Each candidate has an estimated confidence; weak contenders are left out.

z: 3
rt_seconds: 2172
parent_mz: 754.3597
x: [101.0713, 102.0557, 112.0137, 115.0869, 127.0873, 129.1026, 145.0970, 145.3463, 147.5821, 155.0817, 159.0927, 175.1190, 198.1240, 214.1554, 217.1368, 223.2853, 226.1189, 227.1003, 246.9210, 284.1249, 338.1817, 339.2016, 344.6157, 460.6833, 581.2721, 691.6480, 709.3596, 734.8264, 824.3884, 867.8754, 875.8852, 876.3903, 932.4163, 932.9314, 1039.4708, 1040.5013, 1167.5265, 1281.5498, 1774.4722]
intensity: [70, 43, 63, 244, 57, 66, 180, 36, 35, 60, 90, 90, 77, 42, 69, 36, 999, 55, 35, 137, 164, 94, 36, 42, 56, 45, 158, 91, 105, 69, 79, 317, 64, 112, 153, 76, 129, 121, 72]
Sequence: TAPQIGPEWNQSQDKNEYR [99%]
Chemical formula: C97H145N29O34
Mass error: +2.8 ppm
Intensity explained: 37%
Bonds covered: 9 of 18
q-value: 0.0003
Protein match: Membrane protein insertase YidC (yidC, S6A9A8)
Protein positions: 214-232
Observed mass: 2260.057 Da
Peak identities:
101.0713,imm Q
102.0557,imm E
145.0970,a2+
155.0817,b2-H2O+
159.0927,imm W
175.1190,y1+
284.1249,int. GPE
338.1817,y2+
339.2016,int. PQI
581.2721,y4+
709.3596,y5+
824.3884,y6+
875.8852,y14++
932.4163,y15++
1039.4708,y8+
1167.5265,y9+

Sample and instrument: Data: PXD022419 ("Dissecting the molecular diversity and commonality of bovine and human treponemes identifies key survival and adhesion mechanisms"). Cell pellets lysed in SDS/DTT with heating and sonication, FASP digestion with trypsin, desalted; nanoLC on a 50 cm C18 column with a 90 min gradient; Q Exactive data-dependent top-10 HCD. Experimental condition: organism: Treponema pedis; material: cell pellet. The protein sample was treated with trypsin for digestion. Instrument: Q Exactive.